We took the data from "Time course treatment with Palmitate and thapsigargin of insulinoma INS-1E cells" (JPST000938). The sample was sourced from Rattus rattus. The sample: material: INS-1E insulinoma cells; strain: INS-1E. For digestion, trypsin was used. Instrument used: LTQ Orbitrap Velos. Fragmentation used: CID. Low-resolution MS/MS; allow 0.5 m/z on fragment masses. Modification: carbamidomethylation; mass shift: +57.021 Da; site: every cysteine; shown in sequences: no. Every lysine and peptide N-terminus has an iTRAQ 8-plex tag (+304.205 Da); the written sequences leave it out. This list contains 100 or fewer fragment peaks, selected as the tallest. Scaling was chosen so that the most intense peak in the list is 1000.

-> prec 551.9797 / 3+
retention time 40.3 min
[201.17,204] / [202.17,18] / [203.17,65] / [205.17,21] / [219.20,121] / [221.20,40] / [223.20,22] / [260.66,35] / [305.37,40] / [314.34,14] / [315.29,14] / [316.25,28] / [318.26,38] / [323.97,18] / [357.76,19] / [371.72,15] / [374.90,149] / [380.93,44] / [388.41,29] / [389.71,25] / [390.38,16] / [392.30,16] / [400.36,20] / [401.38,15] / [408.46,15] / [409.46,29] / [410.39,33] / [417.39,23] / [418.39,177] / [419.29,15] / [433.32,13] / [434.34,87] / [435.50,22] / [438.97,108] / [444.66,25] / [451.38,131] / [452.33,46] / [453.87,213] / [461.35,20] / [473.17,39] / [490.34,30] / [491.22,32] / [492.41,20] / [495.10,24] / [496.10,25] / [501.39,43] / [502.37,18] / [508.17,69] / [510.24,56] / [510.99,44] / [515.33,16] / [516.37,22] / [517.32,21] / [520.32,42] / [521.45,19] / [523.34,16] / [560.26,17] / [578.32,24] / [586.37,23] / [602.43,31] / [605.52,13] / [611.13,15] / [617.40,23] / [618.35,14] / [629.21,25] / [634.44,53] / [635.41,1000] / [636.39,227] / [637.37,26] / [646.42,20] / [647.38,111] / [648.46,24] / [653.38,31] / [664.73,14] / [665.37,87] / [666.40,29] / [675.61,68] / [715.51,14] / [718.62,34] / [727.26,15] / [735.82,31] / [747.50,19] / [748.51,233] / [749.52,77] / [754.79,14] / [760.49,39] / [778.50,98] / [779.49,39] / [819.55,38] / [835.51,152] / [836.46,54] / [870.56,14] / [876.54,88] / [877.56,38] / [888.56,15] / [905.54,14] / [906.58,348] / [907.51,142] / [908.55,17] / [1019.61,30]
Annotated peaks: 374.90 [y4^2] | 410.39 [y5^2] | 418.39 [b6^2] | 434.34 [b1] | 435.50 [b1 iso1] | 438.97 [y6^2] | 451.38 [y1] | 452.33 [y1 iso1] | 453.87 [b7^2] | 520.32 [y2] | 521.45 [y2 iso1] | 578.32 [b3] | 617.40 [y3-H2O] | 635.41 [y3] | 636.39 [y3 iso1] | 647.38 [b4-H2O] | 648.46 [b4-H2O iso1] | 665.37 [b4] | 666.40 [b4 iso1] | 748.51 [y4] | 749.52 [y4 iso1] | 760.49 [b5-H2O] | 778.50 [b5] | 779.49 [b5 iso1] | 819.55 [y5] | 835.51 [b6] | 836.46 [b6 iso1] | 876.54 [y6] | 877.56 [y6 iso1] | 906.58 [b7] | 907.51 [b7 iso1] | 1019.61 [b8]
Candidate sequences:
1. EGSSIGAIDS(-18.01)K	85%
PTMs: dehydration on S10; Elemental formula: C57[13C]14H120N18[15N]2O24; Precursor mass error: -1.3 ppm; Backbone bonds with an ion: 9 of 10; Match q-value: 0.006